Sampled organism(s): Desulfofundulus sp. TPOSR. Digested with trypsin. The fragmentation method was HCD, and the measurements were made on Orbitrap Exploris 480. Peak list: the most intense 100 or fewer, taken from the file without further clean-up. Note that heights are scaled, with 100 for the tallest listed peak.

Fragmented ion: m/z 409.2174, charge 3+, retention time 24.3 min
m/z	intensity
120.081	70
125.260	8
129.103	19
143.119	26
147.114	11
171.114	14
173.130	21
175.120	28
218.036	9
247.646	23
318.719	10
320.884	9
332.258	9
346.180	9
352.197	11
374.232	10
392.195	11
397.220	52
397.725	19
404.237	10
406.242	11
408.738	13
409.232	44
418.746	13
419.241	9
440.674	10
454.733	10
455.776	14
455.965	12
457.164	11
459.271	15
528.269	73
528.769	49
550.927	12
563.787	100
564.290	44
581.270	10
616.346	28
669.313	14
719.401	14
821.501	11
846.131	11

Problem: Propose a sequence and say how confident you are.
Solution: VAFDLADRYR (99%)

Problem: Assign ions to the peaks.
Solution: 120.081 = immonium F | 143.119 = a2 | 171.114 = b2 | 175.120 = y1 | 247.646 = y3++ | 397.220 = y6++ | 397.725 = y6++ M+1 | 454.733 = y7++ | 528.269 = y8++ | 528.769 = y8++ M+1 | 563.787 = y9++ | 564.290 = y9++ M+1

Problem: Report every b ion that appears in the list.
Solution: b2.

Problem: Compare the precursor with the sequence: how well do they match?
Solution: The error is +4.3 ppm, given a calculated m/z of 409.2157.